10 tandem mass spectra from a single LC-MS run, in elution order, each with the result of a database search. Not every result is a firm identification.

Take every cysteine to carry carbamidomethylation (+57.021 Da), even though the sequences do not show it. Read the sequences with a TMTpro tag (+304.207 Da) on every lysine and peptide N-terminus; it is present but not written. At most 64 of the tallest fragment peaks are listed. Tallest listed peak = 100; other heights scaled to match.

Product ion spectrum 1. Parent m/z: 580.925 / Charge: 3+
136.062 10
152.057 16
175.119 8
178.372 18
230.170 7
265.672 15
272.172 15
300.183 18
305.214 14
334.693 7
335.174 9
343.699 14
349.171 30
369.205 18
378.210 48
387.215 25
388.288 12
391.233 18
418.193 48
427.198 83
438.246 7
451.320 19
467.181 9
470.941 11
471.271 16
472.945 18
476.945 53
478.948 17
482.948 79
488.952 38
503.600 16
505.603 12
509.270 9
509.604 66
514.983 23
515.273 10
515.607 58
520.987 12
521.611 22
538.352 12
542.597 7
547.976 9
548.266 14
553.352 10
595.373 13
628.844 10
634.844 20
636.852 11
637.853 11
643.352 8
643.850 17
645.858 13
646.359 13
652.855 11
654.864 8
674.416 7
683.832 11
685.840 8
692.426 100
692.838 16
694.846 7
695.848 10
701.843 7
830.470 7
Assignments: y4 at 692.43, b3-H3PO4^2 at 349.17, y1 at 451.32, b2-H3PO4^2 at 265.67, precursor-H3PO4^3 at 548.27, whole tag at 305.21, y3 at 595.37, y2 at 538.35, y4-H2O at 674.42
Candidate: S(+79.97)RS(+79.97)SS(+79.97)PGSK
Certainty: 75%
Alternative assignments: S(+79.97)RS(+79.97)S(+79.97)SPGSK 15%; S(+79.97)RSS(+79.97)S(+79.97)PGSK 10%
Positional isomers that this scan does not fully resolve.

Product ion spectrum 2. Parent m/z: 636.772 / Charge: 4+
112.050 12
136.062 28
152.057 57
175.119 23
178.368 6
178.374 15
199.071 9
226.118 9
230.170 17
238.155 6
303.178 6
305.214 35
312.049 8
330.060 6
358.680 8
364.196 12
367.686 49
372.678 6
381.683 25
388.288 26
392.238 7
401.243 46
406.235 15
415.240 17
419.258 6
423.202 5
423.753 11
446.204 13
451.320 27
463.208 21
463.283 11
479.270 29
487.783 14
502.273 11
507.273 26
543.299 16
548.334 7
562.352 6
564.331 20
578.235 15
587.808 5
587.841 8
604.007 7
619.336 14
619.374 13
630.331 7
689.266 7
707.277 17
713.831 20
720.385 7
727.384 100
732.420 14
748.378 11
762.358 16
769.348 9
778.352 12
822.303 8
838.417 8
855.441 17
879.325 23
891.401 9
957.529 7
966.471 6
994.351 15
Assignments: whole tag at 305.21, b2 at 507.27, y7 at 879.33, y1 at 175.12, y3 at 463.21, y9^2 at 713.83, y5 at 707.28, b5-H3PO4 at 762.36, y4 at 578.24, y8 at 994.35, y10^2 at 778.35, b6-H3PO4 at 891.40, y10-H2O^2 at 769.35, y6 at 822.30, y5-H2O at 689.27, internal KN(+0.98)GD at 720.39, y2 at 303.18
Candidate: SDES(+79.97)GEEKN(+0.98)GDEDCQR
Certainty: 90%
Molecular formula: C84[13C]14H157N24[15N]4O46PS
Bond coverage: 11 of 15
Residues whose order the peaks leave open: S1-D2, E3-E6

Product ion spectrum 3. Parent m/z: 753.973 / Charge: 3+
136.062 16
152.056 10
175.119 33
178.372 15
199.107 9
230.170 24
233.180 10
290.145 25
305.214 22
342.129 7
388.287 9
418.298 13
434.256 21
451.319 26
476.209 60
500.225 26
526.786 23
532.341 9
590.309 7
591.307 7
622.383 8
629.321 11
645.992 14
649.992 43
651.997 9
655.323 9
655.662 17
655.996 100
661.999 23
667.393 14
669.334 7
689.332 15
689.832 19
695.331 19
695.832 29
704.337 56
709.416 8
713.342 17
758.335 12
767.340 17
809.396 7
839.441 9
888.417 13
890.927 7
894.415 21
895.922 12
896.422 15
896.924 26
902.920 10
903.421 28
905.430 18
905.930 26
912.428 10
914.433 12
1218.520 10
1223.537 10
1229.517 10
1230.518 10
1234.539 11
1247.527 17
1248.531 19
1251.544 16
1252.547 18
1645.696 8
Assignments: y1 at 451.32, y7^2 at 526.79, whole tag at 305.21, b1 at 434.26, y3 at 667.39, y5 at 839.44, y10-H3PO4^2 at 669.33, y8^2 at 591.31
Candidate: EGS(+79.97)S(+79.97)SS(+79.97)EGRGDTDK
Certainty: 45%
Alternative assignments: EGS(+79.97)S(+79.97)S(+79.97)SEGRGDTDK 40%
Positional isomers that this scan does not fully resolve.

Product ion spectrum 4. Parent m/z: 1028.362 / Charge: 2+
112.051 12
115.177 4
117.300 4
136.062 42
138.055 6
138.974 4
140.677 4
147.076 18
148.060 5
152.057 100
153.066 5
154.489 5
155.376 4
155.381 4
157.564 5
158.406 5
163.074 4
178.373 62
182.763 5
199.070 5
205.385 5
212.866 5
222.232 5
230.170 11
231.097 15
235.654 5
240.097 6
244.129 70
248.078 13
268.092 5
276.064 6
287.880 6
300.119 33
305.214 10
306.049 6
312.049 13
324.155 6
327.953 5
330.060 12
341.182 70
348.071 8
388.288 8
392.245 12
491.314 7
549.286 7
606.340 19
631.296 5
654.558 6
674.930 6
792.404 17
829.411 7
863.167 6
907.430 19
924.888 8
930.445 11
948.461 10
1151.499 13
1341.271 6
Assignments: b6 at 907.43, b3 at 606.34, b5 at 792.40, y2-H3PO4 at 231.10, b8 at 1151.50, b1 at 392.25, whole tag at 305.21, b2 at 491.31, y1 at 148.06
Candidate: SVDGEDEDEGDDCT(+79.97)E
Certainty: 90%
Molecular formula: C69[13C]7H116N17[15N]2O43PS
Bond coverage: 7 of 14
Peptide ends: one end was not made by the enzyme
Residues whose order the peaks leave open: G4-E5, E7-D8, E9-T14

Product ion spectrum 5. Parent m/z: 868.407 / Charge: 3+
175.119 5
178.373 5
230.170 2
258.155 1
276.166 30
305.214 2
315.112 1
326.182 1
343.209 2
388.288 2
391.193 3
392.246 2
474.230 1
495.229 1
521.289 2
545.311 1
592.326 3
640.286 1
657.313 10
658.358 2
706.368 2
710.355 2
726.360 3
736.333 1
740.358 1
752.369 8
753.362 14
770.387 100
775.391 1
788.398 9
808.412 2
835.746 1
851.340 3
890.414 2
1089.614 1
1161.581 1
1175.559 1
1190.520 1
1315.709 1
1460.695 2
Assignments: y6 at 657.31, y1 at 175.12, b3 at 592.33, b2 at 521.29, whole tag at 305.21, y9^2 at 658.36, y12^2 at 808.41, y3 at 343.21, b1 at 392.25, b4 at 706.37, b6-H3PO4 at 890.41, y9 at 1315.71, y7 at 1089.61, y3-NH3 at 326.18, b9-H3PO4 at 1190.52, y7^2 at 545.31, precursor-H3PO4^3 at 835.75, y6-NH3 at 640.29, b5-H3PO4 at 775.39
Candidate: SEANS(+79.97)N(+0.98)GENPEKPGCPAR
Certainty: 90%
Molecular formula: C91[13C]14H170N27[15N]4O41PS
Bond coverage: 10 of 17
Residues whose order the peaks leave open: S5-N6, G7-N9, P10-E11, P13-C15, P16-A17

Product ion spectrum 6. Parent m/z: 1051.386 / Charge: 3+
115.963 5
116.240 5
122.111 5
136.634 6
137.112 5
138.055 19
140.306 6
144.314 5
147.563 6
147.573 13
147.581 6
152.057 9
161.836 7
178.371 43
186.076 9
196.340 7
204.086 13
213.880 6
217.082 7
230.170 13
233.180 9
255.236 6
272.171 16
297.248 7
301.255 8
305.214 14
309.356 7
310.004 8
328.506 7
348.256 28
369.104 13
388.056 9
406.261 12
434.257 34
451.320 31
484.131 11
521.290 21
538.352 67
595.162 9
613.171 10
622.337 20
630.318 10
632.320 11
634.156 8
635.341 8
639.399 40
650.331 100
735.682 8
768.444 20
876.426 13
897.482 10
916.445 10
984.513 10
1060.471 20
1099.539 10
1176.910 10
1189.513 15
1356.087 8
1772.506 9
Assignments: b3 at 650.33, y2 at 538.35, y3 at 639.40, b1 at 434.26, y1 at 451.32, b2 at 521.29, a3 at 622.34, y4 at 768.44, b7-H3PO4 at 1060.47, b8-H3PO4 at 1189.51, whole tag at 305.21, b5 at 876.43, a1 at 406.26, b3-H2O at 632.32, y7 at 1099.54, y6 at 984.51, y5 at 897.48, internal SE at 217.08
Candidate: ESEPES(+79.97)DESS(+79.97)DDDS(+79.97)DSEETSK
Certainty: 35%
Alternative assignments: ESEPES(+79.97)DES(+79.97)S(+79.97)DDDSDSEETSK 35%; ESEPES(+79.97)DES(+79.97)SDDDS(+79.97)DSEETSK 25%
Positional isomers that this scan does not fully resolve.

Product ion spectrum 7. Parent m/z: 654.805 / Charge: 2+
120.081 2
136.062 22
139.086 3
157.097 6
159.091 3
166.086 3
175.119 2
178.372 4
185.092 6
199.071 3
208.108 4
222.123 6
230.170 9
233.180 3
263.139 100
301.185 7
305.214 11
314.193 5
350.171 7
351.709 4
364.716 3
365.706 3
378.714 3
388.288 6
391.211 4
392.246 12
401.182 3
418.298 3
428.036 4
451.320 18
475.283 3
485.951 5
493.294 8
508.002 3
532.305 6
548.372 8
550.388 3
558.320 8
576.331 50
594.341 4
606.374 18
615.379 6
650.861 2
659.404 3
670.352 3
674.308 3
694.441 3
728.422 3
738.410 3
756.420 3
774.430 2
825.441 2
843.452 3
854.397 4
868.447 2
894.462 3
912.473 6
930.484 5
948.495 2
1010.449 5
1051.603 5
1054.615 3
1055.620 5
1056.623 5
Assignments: y2 at 263.14, b3-H3PO4 at 576.33, b1 at 392.25, whole tag at 305.21, b2 at 493.29, y3 at 350.17, internal SP at 185.09, internal SP-CO at 157.10, b5-H2O at 854.40, b3 at 674.31, b2-H2O at 475.28, y1 at 166.09, imm F at 120.08, b5-H3PO4 at 774.43, b7-H3PO4 at 948.50
Candidate: STT(+79.97)PTSSPF
Certainty: 80%
Alternative assignments: STTPT(+79.97)SSPF 5%
Positional isomers that this scan does not fully resolve.

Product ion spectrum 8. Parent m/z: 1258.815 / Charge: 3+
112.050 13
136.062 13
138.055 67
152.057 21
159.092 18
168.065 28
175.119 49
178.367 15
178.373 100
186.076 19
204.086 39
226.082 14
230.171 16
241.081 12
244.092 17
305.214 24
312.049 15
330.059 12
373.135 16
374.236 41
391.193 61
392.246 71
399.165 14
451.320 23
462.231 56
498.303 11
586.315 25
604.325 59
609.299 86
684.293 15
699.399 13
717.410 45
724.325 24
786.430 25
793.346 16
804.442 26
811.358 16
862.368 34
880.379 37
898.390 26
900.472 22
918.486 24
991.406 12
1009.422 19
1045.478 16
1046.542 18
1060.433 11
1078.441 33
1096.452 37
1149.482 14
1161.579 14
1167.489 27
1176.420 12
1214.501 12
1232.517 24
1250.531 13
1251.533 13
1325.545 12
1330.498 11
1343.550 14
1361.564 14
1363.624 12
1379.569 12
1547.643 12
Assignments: y5 at 609.30, b1 at 392.25, y3 at 391.19, b3 at 604.33, y4 at 462.23, y1 at 175.12, b4 at 717.41, y10-H3PO4 at 1096.45, y8-H3PO4 at 880.38, y11-H3PO4 at 1167.49, b5 at 804.44, b3-H2O at 586.32, b5-H2O at 786.43, whole tag at 305.21, y6 at 724.33, b6 at 918.49, b6-H2O at 900.47, y9-H3PO4 at 1009.42, b7 at 1046.54, imm W at 159.09, internal DQ at 244.09, y7-H3PO4 at 793.35, internal NEE at 373.14, b4-H2O at 699.40, y10-H2O at 1176.42
Candidate: SPDLSNQNS(+79.97)DQANEEWET(+79.97)ASESS(+79.97)DFASER
Certainty: 50%
Alternative assignments: SPDLSNQNS(+79.97)DQANEEWET(+79.97)ASES(+79.97)SDFASER 40%; SPDLSNQNS(+79.97)DQANEEWET(+79.97)AS(+79.97)ESSDFASER 5%
Positional isomers that this scan does not fully resolve.

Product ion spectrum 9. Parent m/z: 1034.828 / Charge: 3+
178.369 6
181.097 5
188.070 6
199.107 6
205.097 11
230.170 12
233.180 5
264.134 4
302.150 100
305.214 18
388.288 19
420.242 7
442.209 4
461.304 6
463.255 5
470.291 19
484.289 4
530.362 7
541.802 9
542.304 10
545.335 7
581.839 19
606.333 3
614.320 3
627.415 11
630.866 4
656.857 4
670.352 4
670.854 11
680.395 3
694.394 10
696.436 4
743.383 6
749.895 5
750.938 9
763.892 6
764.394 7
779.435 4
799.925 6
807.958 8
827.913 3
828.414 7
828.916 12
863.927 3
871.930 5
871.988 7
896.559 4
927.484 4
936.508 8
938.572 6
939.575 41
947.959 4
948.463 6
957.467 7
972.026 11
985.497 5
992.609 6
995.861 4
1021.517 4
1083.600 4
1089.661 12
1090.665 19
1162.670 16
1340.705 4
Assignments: y2 at 302.15, b3 at 939.58, b6-H3PO4^2 at 581.84, b3^2 at 470.29, whole tag at 305.21, b6-H3PO4 at 1162.67, y1 at 205.10, b13-H3PO4^2 at 972.03, b8-H3PO4^2 at 694.39, b9-H3PO4^2 at 750.94, b10-H3PO4^2 at 807.96, b12-H3PO4^2 at 936.51, b11-H3PO4^2 at 871.99, b8^2 at 743.38, b9^2 at 799.93, internal TP at 199.11, b12^2 at 985.50, internal TP-H2O at 181.10, b7-H2O^2 at 670.35, y4-H2O at 442.21
Candidate: SKDPGS(+79.97)PQLNQEAMADGVEGTPW
Certainty: 90%
Molecular formula: C118[13C]14H207N30[15N]4O47PS
Bond coverage: 6 of 22
Peptide ends: one end was not made by the enzyme
Residues whose order the peaks leave open: S1-D3, P4-Q8, N10-E12, A13-T21

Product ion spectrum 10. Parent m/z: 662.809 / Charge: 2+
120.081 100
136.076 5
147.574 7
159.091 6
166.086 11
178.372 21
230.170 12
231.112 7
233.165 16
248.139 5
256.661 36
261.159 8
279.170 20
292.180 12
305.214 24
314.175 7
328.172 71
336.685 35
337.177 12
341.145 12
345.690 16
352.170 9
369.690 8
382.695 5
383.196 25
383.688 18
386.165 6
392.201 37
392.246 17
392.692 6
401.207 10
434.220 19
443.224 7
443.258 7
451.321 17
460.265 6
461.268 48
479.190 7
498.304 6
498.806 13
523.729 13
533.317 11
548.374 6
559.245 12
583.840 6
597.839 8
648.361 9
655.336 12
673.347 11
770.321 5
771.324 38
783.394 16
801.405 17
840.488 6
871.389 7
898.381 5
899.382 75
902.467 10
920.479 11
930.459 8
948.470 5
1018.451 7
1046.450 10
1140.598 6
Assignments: imm F at 120.08, b5 at 899.38, b2-H3PO4 at 461.27, b4 at 771.32, whole tag at 305.21, y2 at 279.17, b1 at 392.25, b5-H3PO4 at 801.41, internal PDQ at 341.15, b2 at 559.25, b4-H3PO4 at 673.35, y1 at 166.09, b6 at 1046.45, y2-H2O at 261.16, a5 at 871.39, a6 at 1018.45, b6-H3PO4 at 948.47
Candidate: SS(+79.97)PDQFLF
Certainty: 99%
Molecular formula: C52[13C]7H87N10[15N]2O20P
Bond coverage: 6 of 7
Peptide ends: one end was not made by the enzyme
Residues whose order the peaks leave open: P3-D4

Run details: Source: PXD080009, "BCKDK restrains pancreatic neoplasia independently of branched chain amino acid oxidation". Species of origin: Mus musculus. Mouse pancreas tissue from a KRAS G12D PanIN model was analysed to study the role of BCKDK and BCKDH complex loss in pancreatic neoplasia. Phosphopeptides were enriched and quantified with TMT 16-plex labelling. Experimental condition: material: pancreas tissue; extract: phosphopeptide enrichment (Fe-NTA). Peptides were produced with trypsin as the protease. MS instrument: Orbitrap Fusion Lumos | fragmentation: HCD.